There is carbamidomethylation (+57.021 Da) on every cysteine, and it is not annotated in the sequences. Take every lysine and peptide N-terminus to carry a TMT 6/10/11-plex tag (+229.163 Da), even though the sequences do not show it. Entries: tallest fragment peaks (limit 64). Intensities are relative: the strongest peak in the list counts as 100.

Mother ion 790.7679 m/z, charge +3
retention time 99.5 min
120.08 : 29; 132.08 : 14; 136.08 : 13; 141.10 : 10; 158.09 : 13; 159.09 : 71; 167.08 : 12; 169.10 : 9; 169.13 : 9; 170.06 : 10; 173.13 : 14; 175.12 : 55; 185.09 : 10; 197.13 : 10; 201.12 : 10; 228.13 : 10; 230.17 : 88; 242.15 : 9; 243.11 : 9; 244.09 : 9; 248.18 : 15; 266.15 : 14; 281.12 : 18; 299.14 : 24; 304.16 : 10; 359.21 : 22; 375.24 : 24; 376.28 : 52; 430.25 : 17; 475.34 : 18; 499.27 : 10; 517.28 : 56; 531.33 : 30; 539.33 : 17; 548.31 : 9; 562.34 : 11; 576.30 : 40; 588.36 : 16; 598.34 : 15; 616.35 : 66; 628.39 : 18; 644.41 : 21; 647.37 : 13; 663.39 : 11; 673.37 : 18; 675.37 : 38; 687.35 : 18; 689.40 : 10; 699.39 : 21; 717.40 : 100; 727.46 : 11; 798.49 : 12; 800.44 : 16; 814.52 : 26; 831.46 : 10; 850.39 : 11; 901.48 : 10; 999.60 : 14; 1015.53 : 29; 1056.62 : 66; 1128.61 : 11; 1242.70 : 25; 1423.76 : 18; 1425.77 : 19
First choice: EASVTPSNLWGGQGLLGVSIR, probability 0.99
Modified residues: only the fixed ones
Formula: C102[13C]4H173N28[15N]O32
Mass error: -3.7 ppm
Cleavages seen: 15 of 20
Peak annotations: y(1)-NH3 158.09 | imm W 159.09 | int PS-H2O 167.08 | int VT-CO 173.13 | y(1) 175.12 | int PS 185.09 | int VT 201.12 | int NL 228.13 | tag ion 230.17 | int GGQ 243.11 | int PSN-H2O 281.12 | int PSN 299.14 | b(1) 359.21 | y(3) 375.24 | b(2) 430.25 | b(3)-H2O 499.27 | b(3) 517.28 | y(5) 531.33 | a(4) 588.36 | b(4)-H2O 598.34 | b(4) 616.35 | y(6) 644.41 | a(5) 689.40 | b(5)-H2O 699.39 | b(5) 717.40 | y(8) 814.52 | b(7) 901.48 | y(10) 999.60 | b(8) 1015.53 | y(11) 1056.62 | b(9) 1128.61 | y(12) 1242.70

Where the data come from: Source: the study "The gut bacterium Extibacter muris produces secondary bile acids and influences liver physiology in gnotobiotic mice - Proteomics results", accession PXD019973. Source organism: Mus musculus. Digested with trypsin. Measured on Q Exactive HF.